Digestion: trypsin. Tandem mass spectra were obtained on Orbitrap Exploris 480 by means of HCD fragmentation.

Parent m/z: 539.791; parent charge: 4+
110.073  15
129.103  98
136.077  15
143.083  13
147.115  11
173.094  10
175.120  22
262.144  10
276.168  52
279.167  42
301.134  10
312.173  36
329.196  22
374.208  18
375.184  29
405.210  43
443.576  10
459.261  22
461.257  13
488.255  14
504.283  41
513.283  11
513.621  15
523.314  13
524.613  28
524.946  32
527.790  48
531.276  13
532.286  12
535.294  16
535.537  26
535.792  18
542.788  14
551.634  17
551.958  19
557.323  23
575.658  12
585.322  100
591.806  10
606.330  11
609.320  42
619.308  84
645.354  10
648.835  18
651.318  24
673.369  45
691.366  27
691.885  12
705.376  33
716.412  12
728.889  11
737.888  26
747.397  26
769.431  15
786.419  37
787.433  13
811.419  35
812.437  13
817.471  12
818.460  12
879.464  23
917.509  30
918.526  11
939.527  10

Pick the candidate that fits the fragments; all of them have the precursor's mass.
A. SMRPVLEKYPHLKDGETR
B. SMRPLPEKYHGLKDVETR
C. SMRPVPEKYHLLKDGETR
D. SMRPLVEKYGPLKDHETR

SMRPLPEKYHGLKDVETR, option B.

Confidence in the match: 99%
Ion assignments: 585.32 -> b(5); 619.31 -> y(5); 276.17 -> y(2); 527.79 -> y(9)^2+; 673.37 -> y(11)^2+; 405.21 -> y(3); 609.32 -> y(10)^2+; 504.28 -> y(4); 786.42 -> y(13)^2+; 811.42 -> b(7); 705.38 -> b(12)^2+; 524.95 -> y(13)^3+ isotope; 917.51 -> y(8); 375.18 -> b(3); 524.61 -> y(13)^3+; 747.40 -> y(6); 535.54 -> prec-NH3^4+; 737.89 -> y(12)^2+; 557.32 -> a(5); 459.26 -> y(8)^2+; 175.12 -> y(1); 535.79 -> prec-NH3^4+ isotope; 374.21 -> y(6)^2+; 648.84 -> b(11)^2+; 551.63 -> b(14)^3+; 535.29 -> prec-H2O^4+; 769.43 -> b(13)^2+; 136.08 -> imm(Y); 513.62 -> b(13)^3+ isotope; 110.07 -> imm(H); 542.79 -> b(9)-H2O^2+; 461.26 -> b(8)-H2O^2+; 513.28 -> b(13)^3+; 728.89 -> y(12)-H2O^2+; 301.13 -> YH internal; 939.53 -> b(8)